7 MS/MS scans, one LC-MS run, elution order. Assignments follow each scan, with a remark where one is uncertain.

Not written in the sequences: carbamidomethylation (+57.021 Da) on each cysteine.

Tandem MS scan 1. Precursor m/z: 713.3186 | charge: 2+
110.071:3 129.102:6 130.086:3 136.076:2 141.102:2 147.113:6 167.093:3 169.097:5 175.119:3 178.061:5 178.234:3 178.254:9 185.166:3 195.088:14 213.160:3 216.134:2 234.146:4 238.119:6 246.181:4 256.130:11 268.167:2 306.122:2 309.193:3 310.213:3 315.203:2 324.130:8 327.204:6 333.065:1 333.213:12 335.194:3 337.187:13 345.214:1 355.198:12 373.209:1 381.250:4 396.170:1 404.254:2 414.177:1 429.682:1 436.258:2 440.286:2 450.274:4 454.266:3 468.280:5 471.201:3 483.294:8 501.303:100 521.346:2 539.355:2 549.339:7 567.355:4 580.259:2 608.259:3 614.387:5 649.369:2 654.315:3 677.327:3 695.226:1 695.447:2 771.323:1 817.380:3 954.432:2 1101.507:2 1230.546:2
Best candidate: GHEFHYSTMTSK picked at isotope +1
Est. probability: 0.99
Backbone bonds with an ion: 9 of 11 | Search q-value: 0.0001 | Order not shown by the fragments: G1-H2, T8-M9
Peak labels: immonium H (110.071), y1-H2O (129.102), y1-NH3 (130.086), immonium Y (136.076), y1 (147.113), a2 (167.093), b2 (195.088), y2-H2O (216.134), y2 (234.146), b3-H2O (306.122), b3 (324.130), y3 (335.194), int(HEF-H2O) (396.170), int(HEF) (414.177), b7 2+ (429.682), b4 (471.201), b5 (608.259), y6 (654.315), b6 (771.323), y7 (817.380), y8 (954.432), y9 (1101.507), y10 (1230.546)

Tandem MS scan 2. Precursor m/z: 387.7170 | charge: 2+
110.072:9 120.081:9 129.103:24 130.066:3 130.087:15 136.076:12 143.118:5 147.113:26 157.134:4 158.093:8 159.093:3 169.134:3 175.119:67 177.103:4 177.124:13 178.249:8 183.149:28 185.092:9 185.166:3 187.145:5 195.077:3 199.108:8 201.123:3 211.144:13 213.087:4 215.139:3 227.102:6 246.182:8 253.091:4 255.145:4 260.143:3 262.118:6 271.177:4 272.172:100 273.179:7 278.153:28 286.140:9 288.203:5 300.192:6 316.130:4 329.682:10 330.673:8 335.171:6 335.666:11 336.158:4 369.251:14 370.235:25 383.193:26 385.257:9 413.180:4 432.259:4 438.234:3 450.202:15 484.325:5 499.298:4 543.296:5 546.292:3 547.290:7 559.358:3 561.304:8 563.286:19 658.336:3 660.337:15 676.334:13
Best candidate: LPLGDMK picked at isotope +1
Est. probability: 0.98
Backbone bonds with an ion: 5 of 6 | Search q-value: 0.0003 | Order not shown by the fragments: G4-D5
Peak labels: y1-H2O (129.103), y1-NH3 (130.087), y1 (147.113), a2 (183.149), b2 (211.144), y2-H2O (260.143), y2 (278.153), int(LGD) (286.140), y6 2+ (330.673), int(PLGD) (383.193), y4 (450.202), y5 (563.286), y6 (660.337)

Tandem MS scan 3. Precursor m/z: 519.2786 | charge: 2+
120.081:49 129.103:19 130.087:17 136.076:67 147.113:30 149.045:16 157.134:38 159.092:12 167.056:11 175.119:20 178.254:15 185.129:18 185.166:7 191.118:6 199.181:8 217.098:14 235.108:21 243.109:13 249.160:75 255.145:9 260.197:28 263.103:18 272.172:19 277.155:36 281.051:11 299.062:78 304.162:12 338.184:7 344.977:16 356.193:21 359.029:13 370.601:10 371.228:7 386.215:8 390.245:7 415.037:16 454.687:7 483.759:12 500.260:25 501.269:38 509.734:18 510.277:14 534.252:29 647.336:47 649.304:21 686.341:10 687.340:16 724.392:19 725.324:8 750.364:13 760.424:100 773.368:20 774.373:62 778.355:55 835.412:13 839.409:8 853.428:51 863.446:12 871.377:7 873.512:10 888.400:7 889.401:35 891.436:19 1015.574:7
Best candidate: ALEALEEIK + a sodium ion in place of a proton (+21.982 Da) (site open)
Est. probability: 0.90
Peak labels: y1-H2O (129.103), y1-NH3 (130.087), y1 (147.113), a2 (157.134), b2 (185.129), y2 (260.197), y3-H2O (371.228), y8 2+ (483.759), precursor-H2O 2+ (510.277), y6 (724.392), a7 (750.364), b7 (778.355), y7-H2O (835.412), y7 (853.428), a8 (863.446), b8 (891.436)

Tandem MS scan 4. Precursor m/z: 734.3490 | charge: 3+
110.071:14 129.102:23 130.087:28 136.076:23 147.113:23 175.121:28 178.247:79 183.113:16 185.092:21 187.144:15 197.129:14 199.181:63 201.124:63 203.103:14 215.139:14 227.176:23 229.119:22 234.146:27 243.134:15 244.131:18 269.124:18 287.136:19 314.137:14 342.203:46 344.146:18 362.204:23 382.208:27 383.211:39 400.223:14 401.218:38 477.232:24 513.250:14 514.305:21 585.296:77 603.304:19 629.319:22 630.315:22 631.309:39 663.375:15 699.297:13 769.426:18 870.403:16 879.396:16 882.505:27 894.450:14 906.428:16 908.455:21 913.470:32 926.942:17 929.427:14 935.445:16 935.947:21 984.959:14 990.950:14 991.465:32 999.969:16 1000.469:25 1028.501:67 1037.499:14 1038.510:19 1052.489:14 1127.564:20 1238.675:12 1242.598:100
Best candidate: TTELNEEQTNQVISTLQSK, carrying a potassium ion in place of a proton (+37.956 Da) at an undetermined site
Est. probability: 0.40
Peak labels: y1-H2O (129.102), y1-NH3 (130.087), y1 (147.113), b2-H2O (185.092), b2 (203.103), y2 (234.146), b3-H2O (314.137), y3 (362.204), y6 (663.375), y15-NH3 2+ (870.403), y16-NH3 2+ (926.942), y16 2+ (935.445), y16 2+ isotope (935.947), y17-NH3 2+ (991.465), y17 2+ (999.969), y17 2+ isotope (1000.469)

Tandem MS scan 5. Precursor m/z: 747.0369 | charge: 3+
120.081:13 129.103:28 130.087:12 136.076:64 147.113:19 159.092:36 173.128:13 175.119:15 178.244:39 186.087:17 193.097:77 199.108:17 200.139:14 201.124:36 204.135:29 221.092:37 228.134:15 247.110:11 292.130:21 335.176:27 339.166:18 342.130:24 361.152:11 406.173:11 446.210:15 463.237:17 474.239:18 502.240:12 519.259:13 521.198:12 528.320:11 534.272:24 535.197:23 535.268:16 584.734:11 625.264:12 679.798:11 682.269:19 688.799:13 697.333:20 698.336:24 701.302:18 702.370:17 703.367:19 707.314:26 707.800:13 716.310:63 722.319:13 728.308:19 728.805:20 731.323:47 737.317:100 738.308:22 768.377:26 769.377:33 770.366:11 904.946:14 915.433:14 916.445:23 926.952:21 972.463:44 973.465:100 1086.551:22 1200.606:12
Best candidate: VTWNEGTNEVIITGPQTTIK, carrying a calcium ion in place of two protons (+37.947 Da) at an undetermined site
Est. probability: 0.35
Peak labels: y1-H2O (129.103), y1-NH3 (130.087), y1 (147.113), immonium W (159.092), a2 (173.128), b2 (201.124), y14-NH3 2+ (768.377), y17 2+ (926.952)

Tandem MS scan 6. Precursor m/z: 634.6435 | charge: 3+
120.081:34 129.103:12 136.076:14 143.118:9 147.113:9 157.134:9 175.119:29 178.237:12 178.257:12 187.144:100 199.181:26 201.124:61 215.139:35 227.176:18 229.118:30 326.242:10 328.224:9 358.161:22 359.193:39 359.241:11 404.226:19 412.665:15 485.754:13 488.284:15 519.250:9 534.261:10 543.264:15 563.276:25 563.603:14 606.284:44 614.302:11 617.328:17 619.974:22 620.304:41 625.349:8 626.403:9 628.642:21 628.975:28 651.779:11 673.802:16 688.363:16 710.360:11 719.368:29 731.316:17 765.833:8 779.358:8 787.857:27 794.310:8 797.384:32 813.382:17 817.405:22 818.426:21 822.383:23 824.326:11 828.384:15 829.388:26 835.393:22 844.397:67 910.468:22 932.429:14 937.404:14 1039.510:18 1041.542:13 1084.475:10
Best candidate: TILIDTFKDEAEEALR and a calcium ion in place of two protons (+37.947 Da), position not fixed by the fragments
Est. probability: 0.90
Peak labels: immonium F (120.081), y1 (175.119), a2 (187.144), b2 (215.139), b3 (328.224), y3 (359.241), b8 2+ (485.754), y4 (488.284), b9-H2O 2+ (534.261), b9 2+ (543.264), y5 (617.328), precursor-H2O 3+ (628.642), precursor-NH3 3+ (628.975), y6 (688.363), y12 2+ (731.316), y13 2+ (787.857), y7 (817.405), y14-H2O 2+ (835.393), y14 2+ (844.397), y8 (932.429)

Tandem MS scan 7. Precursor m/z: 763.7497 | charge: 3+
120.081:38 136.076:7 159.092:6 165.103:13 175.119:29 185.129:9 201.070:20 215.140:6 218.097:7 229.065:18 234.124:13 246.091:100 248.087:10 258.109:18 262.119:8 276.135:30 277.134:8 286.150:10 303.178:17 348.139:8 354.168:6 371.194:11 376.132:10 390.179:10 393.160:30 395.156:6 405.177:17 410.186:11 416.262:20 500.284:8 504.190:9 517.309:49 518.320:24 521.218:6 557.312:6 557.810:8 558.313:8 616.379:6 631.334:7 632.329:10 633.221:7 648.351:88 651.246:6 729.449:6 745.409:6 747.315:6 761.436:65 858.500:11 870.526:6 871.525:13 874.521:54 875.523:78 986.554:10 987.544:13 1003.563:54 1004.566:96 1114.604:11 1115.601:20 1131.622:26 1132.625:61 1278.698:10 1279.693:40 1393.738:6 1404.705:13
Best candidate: LALYLTALAENQEELVQEIK picked at isotope +1
Est. probability: 0.60
Lower-ranked matches: LALYLTALAEN(deam)QEELVQEIK [0.20]
Deamidation and a 13C precursor both add about 1 Da.
Peak labels, taking the likeliest candidate: immonium Y (136.076), b2 (185.129), y4-NH3 (500.284), y4 (517.309), y9 2+ (558.313), y5 (616.379), y6 (729.449), y7 (858.500), y8 (987.544), y9 (1115.601)

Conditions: The analysed material came from Moorella thermoacetica ATCC 39073. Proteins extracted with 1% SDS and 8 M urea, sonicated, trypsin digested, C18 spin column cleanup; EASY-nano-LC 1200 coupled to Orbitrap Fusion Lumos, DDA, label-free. Digestion of the proteins employed trypsin. Measured on Orbitrap Fusion Lumos (HCD).